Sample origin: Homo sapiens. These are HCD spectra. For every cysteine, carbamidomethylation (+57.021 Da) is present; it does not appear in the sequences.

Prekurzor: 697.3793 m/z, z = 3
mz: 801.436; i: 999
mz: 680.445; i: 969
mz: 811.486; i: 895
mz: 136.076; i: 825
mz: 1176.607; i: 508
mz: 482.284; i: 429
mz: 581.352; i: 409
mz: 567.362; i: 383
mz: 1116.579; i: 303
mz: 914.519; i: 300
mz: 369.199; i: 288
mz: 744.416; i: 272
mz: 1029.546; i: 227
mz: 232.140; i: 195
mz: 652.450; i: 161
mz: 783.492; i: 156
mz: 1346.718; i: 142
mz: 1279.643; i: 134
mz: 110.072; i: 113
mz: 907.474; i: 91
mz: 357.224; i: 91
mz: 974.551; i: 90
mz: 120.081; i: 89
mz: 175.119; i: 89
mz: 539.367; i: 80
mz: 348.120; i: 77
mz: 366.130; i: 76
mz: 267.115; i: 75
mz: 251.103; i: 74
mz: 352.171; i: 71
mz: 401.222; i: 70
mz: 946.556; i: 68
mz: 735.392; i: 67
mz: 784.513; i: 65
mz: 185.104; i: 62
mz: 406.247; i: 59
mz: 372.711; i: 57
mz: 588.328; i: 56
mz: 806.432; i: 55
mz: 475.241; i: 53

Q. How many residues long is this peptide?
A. Residue count: 18.

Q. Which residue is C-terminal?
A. Arginine [R].

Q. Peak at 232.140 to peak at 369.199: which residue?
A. Gap of 137.059 observed, consistent with residue mass 137.059 for histidine (H).

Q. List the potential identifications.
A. RVTPLLMYSDLGYVIHGR, very strong, 99%

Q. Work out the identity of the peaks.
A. y7 801.436; b6 680.445; b7 811.486; immonium Y 136.076; b10 1176.607; y4 482.284; y5 581.352; b5 567.362; y10 1116.579; y8 914.519; y3 369.199; y6 744.416; y9 1029.546; y2 232.140; a6 652.450; a7 783.492; b12 1346.718; y11 1279.643; immonium H 110.072; b3 357.224; b8 974.551; b2-NH3 2+ 120.081; y1 175.119; a5 539.367; int(YSD-H2O) 348.120; int(YSD) 366.130; int(YS) 251.103; y3-NH3 352.171; y7 2+ 401.222; a8 946.556; y3 2+ 185.104; b7 2+ 406.247; y6 2+ 372.711

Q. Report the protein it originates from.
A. Ectonucleotide pyrophosphatase/phosphodiesterase family member 7 (ENPP7, Q6UWV6), residues 326 to 343.

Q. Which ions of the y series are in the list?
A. y1, y2, y3, y4, y5, y6, y7, y8, y9, y10 and y11.

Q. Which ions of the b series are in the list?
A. b3, b5, b6, b7, b8, b10 and b12.